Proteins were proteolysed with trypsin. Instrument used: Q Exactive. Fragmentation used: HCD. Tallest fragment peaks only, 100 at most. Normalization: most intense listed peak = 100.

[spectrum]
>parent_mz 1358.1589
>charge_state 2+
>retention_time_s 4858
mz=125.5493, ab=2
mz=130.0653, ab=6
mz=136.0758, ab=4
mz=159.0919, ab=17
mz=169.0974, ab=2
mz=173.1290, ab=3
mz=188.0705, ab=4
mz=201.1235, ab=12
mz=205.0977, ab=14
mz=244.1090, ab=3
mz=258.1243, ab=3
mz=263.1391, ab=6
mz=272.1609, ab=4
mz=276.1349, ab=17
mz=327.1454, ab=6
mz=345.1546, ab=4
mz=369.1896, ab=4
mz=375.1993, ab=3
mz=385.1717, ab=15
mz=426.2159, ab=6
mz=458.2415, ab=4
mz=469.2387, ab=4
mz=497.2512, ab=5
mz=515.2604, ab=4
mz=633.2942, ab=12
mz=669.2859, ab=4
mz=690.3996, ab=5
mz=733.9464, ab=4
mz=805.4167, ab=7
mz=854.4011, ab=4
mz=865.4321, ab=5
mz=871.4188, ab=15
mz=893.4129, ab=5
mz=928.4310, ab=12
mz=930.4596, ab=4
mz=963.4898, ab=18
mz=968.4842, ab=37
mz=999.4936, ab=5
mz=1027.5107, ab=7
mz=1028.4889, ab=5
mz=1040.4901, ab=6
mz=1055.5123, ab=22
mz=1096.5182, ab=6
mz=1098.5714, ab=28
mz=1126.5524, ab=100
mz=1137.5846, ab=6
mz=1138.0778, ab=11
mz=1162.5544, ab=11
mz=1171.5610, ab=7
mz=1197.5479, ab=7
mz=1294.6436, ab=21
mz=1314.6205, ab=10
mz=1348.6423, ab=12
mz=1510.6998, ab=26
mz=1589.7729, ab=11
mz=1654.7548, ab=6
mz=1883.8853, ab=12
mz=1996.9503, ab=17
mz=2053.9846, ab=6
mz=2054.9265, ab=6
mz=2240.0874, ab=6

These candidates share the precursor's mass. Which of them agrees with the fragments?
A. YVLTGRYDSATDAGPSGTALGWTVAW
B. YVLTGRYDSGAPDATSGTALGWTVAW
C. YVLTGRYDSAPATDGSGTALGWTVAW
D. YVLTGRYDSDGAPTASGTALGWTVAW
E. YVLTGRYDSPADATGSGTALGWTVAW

(C)

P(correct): 99%
Peak assignments: 136.0758: imm Y, 159.0919: imm W, 169.0974: int. AP, 173.1290: int. TV-CO, 201.1235: int. TV, 205.0977: y(1), 244.1090: int. GW, 258.1243: y(2)-H2O, 263.1391: b(2), 272.1609: int. LTG, 276.1349: y(2), 327.1454: int. GWT-H2O, 345.1546: int. GWT, 375.1993: y(3), 385.1717: int. PATD, 458.2415: y(4)-H2O, 690.3996: b(6), 968.4842: b(8), 1027.5107: b(21)^2, 1055.5123: b(9), 1126.5524: b(10), 1162.5544: b(23)-NH3^2, 1294.6436: b(12), 1510.6998: b(14), 1589.7729: y(16), 1654.7548: b(16), 1883.8853: b(19), 1996.9503: b(20), 2053.9846: b(21), 2240.0874: b(22)